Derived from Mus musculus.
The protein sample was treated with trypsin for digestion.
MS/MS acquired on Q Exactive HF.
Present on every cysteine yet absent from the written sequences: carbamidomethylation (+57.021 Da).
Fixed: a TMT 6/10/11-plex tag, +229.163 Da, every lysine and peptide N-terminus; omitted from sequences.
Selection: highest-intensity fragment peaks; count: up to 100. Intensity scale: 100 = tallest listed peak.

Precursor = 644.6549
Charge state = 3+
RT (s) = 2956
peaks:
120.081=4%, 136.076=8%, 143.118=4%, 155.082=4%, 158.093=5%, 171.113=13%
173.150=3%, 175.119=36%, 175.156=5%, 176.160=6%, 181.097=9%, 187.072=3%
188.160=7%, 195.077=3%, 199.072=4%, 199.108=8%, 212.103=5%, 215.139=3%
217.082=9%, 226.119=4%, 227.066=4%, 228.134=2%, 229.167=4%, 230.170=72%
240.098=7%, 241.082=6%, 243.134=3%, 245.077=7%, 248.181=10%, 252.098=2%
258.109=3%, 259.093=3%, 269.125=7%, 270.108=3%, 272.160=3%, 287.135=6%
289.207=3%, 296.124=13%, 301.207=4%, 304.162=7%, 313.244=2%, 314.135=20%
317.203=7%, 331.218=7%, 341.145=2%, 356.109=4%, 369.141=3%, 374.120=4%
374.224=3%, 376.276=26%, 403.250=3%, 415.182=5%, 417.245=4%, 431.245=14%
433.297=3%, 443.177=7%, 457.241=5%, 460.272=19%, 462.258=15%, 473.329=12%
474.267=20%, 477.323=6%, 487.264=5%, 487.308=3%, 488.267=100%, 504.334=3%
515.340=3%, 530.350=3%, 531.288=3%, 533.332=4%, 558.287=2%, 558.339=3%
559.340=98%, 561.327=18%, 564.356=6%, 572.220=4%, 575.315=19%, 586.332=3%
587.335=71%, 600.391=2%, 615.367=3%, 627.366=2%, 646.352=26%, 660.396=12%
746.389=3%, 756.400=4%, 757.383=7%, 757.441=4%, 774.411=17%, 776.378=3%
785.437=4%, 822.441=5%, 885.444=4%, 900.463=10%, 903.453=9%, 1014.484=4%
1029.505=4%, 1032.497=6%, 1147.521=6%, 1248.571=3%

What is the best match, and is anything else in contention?
SGGGVPTDEEQATGLER
ID confidence: 0.99
Also possible: none in contention

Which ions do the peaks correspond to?
175.119,y1
304.162,y2
417.245,y3
474.267,y4
575.315,y5
646.352,y6
774.411,y7
903.453,y8
1032.497,y9
1147.521,y10
1248.571,y11
317.203,b1
374.224,b2
431.245,b3
488.267,b4
587.335,b5
785.437,b7
900.463,b8
1029.505,b9
158.093,y1-NH3
287.135,y2-NH3
457.241,y4-NH3
558.287,y5-NH3
756.400,y7-H2O
757.383,y7-NH3
885.444,y8-H2O
1014.484,y9-H2O
289.207,a1
403.250,a3
460.272,a4
559.340,a5
757.441,a7
143.118,internal GL-CO
171.113,internal GL
181.097,internal PT-H2O
199.072,internal TD-H2O
199.108,internal PT
215.139,internal LE-CO
217.082,internal TD
227.066,internal DE-H2O
240.098,internal EQ-H2O
241.082,internal EE-H2O
243.134,internal LE
245.077,internal DE
258.109,internal EQ
259.093,internal EE
272.160,internal TGL
296.124,internal PTD-H2O
314.135,internal PTD
356.109,internal DEE-H2O
374.120,internal DEE
443.177,internal PTDE
572.220,internal PTDEE
230.170,whole tag

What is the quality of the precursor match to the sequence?
m/z calculated: 644.6551. Resulting error: -0.3 ppm.

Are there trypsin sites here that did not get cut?
Missed cleavages: none.

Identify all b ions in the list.
b1, b2, b3, b4, b5, b7, b8 and b9.

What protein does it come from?
Cytochrome c oxidase subunit 5B, mitochondrial (Cox5b, P19536), residues 32 to 48 (other genes whose proteins hold it: 1).